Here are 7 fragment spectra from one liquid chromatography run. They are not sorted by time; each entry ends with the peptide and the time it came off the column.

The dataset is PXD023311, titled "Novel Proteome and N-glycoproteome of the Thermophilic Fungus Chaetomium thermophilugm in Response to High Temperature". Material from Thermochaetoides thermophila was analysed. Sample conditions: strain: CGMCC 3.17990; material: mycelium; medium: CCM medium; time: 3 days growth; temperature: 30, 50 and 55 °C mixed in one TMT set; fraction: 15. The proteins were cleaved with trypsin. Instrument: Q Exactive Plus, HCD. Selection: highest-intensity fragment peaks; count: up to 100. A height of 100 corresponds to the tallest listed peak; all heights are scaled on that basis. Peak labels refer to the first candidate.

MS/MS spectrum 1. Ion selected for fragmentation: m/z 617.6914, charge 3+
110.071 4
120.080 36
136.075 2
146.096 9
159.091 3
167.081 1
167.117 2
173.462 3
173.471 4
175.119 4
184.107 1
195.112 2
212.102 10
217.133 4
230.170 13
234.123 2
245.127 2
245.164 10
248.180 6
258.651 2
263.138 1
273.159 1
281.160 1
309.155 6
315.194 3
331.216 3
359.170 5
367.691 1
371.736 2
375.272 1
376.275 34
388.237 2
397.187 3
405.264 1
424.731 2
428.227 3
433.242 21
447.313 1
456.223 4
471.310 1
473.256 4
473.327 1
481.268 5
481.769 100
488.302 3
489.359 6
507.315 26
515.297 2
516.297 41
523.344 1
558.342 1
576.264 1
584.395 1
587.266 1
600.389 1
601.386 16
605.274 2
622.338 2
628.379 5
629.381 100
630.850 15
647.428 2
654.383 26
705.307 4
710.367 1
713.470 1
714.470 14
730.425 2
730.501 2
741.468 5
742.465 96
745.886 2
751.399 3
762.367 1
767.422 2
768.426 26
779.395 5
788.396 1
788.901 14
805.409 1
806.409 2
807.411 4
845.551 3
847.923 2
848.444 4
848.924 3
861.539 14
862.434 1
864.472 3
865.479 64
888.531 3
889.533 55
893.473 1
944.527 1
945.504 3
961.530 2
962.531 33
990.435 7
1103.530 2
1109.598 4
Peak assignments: 376.275 [y1+ +K(tmt)], 507.315 [y2+ +M], 654.383 [y3+ +F], 768.426 [y4+ +N], 865.479 [y5+ +P], 433.242 [y5++], 962.531 [y6+ +P], 481.769 [y6++], 1109.598 [y7+ +F], 331.216 [b1+ +(tmt)-T], 388.237 [b2+ +G], 516.297 [b3+ +Q], 629.381 [b4+ +L], 742.465 [b5+ +I], 889.533 [b6+ +F], 751.399 [y4-NH3+], 848.444 [y5-NH3+], 424.731 [y5-NH3++], 945.504 [y6-NH3+], 473.256 [y6-NH3++], 488.302 [a3+], 601.386 [a4+], 714.470 [a5+], 861.539 [a6+], 167.117 [int PP-CO], 184.107 [int PN-CO], 195.112 [int PP], 212.102 [int PN], 217.133 [int FP-CO], 245.127 [int FP], 309.155 [int PPN], 359.170 [int PNF], 456.223 [int FPPN], 587.266 [int PPNFM], 120.080 [immonium F], 230.170 [tag ion]
Best candidate: (tmt)-TGQLIFPPNFMK(tmt)
Estimated confidence: high, 99%
Recorded at 31.9 min

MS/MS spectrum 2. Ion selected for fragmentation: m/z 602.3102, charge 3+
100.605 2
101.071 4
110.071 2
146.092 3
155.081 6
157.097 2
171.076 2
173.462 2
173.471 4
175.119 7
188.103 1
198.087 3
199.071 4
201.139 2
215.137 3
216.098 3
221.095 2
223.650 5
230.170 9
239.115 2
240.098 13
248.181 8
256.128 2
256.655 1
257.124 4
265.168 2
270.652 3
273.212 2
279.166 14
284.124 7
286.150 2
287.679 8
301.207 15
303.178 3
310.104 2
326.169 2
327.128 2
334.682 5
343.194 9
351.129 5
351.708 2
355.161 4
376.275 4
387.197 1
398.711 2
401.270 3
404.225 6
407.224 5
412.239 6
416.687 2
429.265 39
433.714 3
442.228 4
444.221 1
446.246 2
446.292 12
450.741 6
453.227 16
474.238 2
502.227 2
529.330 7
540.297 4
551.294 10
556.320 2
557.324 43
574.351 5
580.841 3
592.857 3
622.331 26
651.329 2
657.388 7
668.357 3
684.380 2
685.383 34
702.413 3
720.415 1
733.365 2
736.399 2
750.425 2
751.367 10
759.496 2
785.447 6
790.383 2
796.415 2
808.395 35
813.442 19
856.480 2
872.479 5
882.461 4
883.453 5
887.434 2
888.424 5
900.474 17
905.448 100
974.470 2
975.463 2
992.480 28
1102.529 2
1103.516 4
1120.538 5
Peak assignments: 175.119 [y1+ +R], 303.178 [y2+ +Q], 404.225 [y3+ +T], 551.294 [y4+ +F], 622.331 [y5+ +A], 751.367 [y6+ +E], 808.395 [y7+ +G], 905.448 [y8+ +P], 453.227 [y8++], 992.480 [y9+ +S], 1120.538 [y10+ +Q], 301.207 [b1+ +(tmt)-A], 429.265 [b2+ +Q], 557.324 [b3+ +Q], 685.383 [b4+ +Q], 813.442 [b5+ +Q], 900.474 [b6+ +S], 286.150 [y2-NH3+], 387.197 [y3-NH3+], 733.365 [y6-H2O+], 790.383 [y7-H2O+], 887.434 [y8-H2O+], 888.424 [y8-NH3+], 444.221 [y8-H2O++], 974.470 [y9-H2O+], 1102.529 [y10-H2O+], 1103.516 [y10-NH3+], 412.239 [b2-NH3+], 540.297 [b3-NH3+], 668.357 [b4-NH3+], 796.415 [b5-NH3+], 882.461 [b6-H2O+], 883.453 [b6-NH3+], 273.212 [a1+], 401.270 [a2+], 529.330 [a3+], 657.388 [a4+], 785.447 [a5+], 872.479 [a6+], 155.081 [int PG], 188.103 [int QS-CO], 198.087 [int QS-H2O], 216.098 [int QS], 257.124 [int QQ], 284.124 [int PGE], 355.161 [int PGEA], 502.227 [int PGEAF], 101.071 [immonium Q], 230.170 [tag ion]
Best candidate: (tmt)-AQQQQSPGEAFTQR
Estimated confidence: high, 99%
Recorded at 12.5 min

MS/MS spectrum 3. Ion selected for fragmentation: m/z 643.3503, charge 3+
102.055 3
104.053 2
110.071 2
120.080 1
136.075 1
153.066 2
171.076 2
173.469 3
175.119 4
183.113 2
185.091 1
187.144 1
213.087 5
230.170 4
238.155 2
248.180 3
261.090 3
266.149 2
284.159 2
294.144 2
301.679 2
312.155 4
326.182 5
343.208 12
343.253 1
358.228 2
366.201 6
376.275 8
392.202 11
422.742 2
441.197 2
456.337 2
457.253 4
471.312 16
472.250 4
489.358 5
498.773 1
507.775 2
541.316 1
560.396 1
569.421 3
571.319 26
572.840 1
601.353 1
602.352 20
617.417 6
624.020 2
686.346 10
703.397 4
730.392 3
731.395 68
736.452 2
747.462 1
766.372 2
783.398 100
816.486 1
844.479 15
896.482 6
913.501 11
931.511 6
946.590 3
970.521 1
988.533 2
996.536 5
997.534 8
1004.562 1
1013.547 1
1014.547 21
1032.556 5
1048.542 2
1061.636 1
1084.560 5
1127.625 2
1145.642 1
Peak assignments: 175.119 [y1+ +R], 343.208 [y3+ +PA], 472.250 [y4+ +E], 571.319 [y5+ +V], 686.346 [y6+ +D], 783.398 [y7+ +P], 392.202 [y7++], 896.482 [y8+ +L], 997.534 [y9+ +T], 1084.560 [y10+ +S], 358.228 [b2+ +(tmt)-GA], 471.312 [b3+ +I], 602.352 [b4+ +M], 731.395 [b5+ +E], 844.479 [b6+ +L], 931.511 [b7+ +S], 1032.556 [b8+ +T], 1145.642 [b9+ +L], 326.182 [y3-NH3+], 766.372 [y7-NH3+], 913.501 [b7-H2O+], 1014.547 [b8-H2O+], 1127.625 [b9-H2O+], 703.397 [a5+], 816.486 [a6+], 1004.562 [a8+], 185.091 [int PD-CO], 213.087 [int PD], 261.090 [int ME], 312.155 [int PDV], 441.197 [int PDVE], 102.055 [immonium E], 104.053 [immonium M], 230.170 [tag ion]
Best candidate: (tmt)-GAIMELSTLPDVEPAR
Estimated confidence: high, 99%
Recorded at 29.2 min

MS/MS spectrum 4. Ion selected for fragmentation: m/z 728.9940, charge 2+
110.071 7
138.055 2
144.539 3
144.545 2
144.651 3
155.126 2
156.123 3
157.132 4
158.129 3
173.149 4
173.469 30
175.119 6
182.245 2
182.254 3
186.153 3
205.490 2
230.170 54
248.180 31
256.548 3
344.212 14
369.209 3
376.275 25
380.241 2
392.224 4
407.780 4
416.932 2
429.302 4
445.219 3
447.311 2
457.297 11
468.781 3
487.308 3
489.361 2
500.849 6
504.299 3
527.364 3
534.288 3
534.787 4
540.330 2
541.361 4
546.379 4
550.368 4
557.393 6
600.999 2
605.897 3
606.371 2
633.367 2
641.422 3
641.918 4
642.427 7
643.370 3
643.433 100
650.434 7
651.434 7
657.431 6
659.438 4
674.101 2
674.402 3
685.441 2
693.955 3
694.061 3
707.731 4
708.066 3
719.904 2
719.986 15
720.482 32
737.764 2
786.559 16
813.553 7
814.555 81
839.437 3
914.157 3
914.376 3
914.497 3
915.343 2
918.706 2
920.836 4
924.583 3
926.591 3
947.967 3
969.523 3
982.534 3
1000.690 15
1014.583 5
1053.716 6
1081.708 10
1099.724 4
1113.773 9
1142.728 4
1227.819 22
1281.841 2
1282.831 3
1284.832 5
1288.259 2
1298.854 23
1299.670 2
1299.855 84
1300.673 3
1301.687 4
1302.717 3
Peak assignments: 376.275 [y1+ +K(tmt)], 489.361 [y2+ +L], 546.379 [y3+ +G], 643.433 [y4+ +P], 1000.690 [y5+ +K(tmt)], 500.849 [y5++], 1113.773 [y6+ +L], 557.393 [y6++], 344.212 [b1+ +(tmt)-N], 457.297 [b2+ +L], 814.555 [b3+ +K(tmt)], 1081.708 [b6+ +PGL], 541.361 [b6++], 429.302 [a2+], 786.559 [a3+], 1053.716 [a6+], 719.986 [prec-H2O++], 720.482 [prec-NH3++], 230.170 [tag ion]
Best candidate: (tmt)-NLK(tmt)PGLK(tmt)
Estimated confidence: fairly high, 95%
Recorded at 15.1 min

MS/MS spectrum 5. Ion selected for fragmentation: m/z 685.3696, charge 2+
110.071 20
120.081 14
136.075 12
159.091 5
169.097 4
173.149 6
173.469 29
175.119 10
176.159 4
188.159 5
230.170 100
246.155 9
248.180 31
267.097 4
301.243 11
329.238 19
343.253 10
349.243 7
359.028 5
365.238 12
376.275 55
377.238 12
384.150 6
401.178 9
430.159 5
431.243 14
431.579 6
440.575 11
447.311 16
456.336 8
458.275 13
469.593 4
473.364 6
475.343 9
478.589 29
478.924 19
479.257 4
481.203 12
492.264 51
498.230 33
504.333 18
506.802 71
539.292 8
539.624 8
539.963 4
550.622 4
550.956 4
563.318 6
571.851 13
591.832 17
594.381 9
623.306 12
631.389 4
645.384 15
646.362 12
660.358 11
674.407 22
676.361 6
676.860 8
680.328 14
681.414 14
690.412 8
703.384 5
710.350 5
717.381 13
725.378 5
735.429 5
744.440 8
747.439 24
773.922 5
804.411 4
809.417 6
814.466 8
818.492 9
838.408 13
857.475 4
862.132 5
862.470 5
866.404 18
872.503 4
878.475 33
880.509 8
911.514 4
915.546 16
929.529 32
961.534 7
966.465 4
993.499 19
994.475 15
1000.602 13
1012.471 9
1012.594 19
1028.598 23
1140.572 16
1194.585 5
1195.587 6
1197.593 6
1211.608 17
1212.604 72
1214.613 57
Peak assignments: 376.275 [y1+ +K(tmt)], 504.333 [y2+ +Q], 690.412 [y3+ +W], 747.439 [y4+ +G], 878.475 [y5+ +M], 993.499 [y6+ +D], 377.238 [b1+ +(tmt)-F], 492.264 [b2+ +D], 623.306 [b3+ +M], 680.328 [b4+ +G], 866.404 [b5+ +W], 349.243 [a1+], 838.408 [a5+], 676.361 [prec-H2O++], 676.860 [prec-NH3++], 120.081 [immonium F], 159.091 [immonium W], 230.170 [tag ion]
Best candidate: (tmt)-FDMGWQK(tmt)
Estimated confidence: high, 99%
Recorded at 26.3 min

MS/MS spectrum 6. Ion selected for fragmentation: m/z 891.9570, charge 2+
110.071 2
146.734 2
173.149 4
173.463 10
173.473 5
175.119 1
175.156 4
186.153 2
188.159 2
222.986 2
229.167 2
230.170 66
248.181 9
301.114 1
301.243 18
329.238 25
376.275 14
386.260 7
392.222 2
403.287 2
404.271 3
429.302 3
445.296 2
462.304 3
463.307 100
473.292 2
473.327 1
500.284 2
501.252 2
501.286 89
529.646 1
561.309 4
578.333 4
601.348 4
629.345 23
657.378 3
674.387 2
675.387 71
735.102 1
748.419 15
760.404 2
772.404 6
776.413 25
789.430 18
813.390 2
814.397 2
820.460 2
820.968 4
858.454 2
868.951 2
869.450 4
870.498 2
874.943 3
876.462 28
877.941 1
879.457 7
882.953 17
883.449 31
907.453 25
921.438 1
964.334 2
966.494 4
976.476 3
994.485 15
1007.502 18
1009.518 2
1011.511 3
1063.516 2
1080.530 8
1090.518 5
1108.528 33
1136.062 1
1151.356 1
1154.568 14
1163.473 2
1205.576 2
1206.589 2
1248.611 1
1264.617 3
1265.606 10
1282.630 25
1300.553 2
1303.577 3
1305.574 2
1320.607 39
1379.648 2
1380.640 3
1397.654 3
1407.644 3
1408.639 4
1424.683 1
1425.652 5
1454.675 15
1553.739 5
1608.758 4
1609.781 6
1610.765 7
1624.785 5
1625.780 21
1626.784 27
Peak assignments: 376.275 [y1+ +K(tmt)], 463.307 [y2+ +S], 578.333 [y3+ +D], 675.387 [y4+ +P], 789.430 [y5+ +N], 876.462 [y6+ +S], 1007.502 [y7+ +M], 1154.568 [y8+ +F], 1282.630 [y9+ +Q], 1397.654 [y10+ +D], 1454.675 [y11+ +G], 329.238 [b1+ +(tmt)-V], 386.260 [b2+ +G], 501.286 [b3+ +D], 629.345 [b4+ +Q], 776.413 [b5+ +F], 907.453 [b6+ +M], 994.485 [b7+ +S], 1108.528 [b8+ +N], 1205.576 [b9+ +P], 1320.607 [b10+ +D], 1407.644 [b11+ +S], 445.296 [y2-H2O+], 561.309 [y3-NH3+], 657.378 [y4-H2O+], 772.404 [y5-NH3+], 858.454 [y6-H2O+], 1264.617 [y9-H2O+], 1265.606 [y9-NH3+], 1379.648 [y10-H2O+], 1380.640 [y10-NH3+], 976.476 [b7-H2O+], 1090.518 [b8-H2O+], 1303.577 [b10-NH3+], 301.243 [a1+], 473.292 [a3+], 601.348 [a4+], 748.419 [a5+], 879.457 [a6+], 966.494 [a7+], 1080.530 [a8+], 882.953 [prec-H2O++], 883.449 [prec-NH3++], 301.114 [int GDQ], 230.170 [tag ion], 1206.589 [b9+ iso1], 1408.639 [b11+ iso1]
Best candidate: (tmt)-VGDQFMSNPDSK(tmt)
Estimated confidence: high, 99%
Recorded at 19.8 min

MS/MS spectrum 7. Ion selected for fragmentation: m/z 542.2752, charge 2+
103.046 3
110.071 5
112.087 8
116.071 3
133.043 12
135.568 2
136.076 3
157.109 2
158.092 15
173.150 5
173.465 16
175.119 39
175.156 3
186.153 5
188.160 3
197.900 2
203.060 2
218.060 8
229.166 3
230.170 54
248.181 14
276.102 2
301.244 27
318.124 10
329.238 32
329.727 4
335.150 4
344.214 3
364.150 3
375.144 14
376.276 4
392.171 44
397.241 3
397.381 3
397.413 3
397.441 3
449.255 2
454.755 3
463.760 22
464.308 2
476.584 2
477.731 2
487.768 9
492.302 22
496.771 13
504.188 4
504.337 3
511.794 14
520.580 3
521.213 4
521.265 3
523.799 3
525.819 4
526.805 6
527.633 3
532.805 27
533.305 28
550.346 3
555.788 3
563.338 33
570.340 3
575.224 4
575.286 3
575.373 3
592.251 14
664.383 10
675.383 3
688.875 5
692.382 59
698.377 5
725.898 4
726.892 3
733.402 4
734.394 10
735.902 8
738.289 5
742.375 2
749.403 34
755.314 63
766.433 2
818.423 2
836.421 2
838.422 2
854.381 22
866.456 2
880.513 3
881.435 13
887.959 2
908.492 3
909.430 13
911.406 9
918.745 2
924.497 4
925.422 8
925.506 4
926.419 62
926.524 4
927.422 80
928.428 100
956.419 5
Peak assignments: 175.119 [y1+ +R], 335.150 [y2+ +C(cam)], 392.171 [y3+ +G], 521.213 [y4+ +E], 592.251 [y5+ +A], 755.314 [y6+ +Y], 329.238 [b1+ +(tmt)-V], 492.302 [b2+ +Y], 563.338 [b3+ +A], 692.382 [b4+ +E], 749.403 [b5+ +G], 909.430 [b6+ +C(cam)], 157.109 [y1-H2O+], 158.092 [y1-NH3+], 318.124 [y2-NH3+], 375.144 [y3-NH3+], 504.188 [y4-NH3+], 575.224 [y5-NH3+], 738.289 [y6-NH3+], 301.244 [a1+], 464.308 [a2+], 664.383 [a4+], 881.435 [a6+], 364.150 [int YAE], 112.087 [immonium R-NH3], 133.043 [immonium C(cam)], 136.076 [immonium Y], 230.170 [tag ion]
Best candidate: (tmt)-VYAEGC(cam)R
Estimated confidence: high, 99%
Recorded at 10.4 min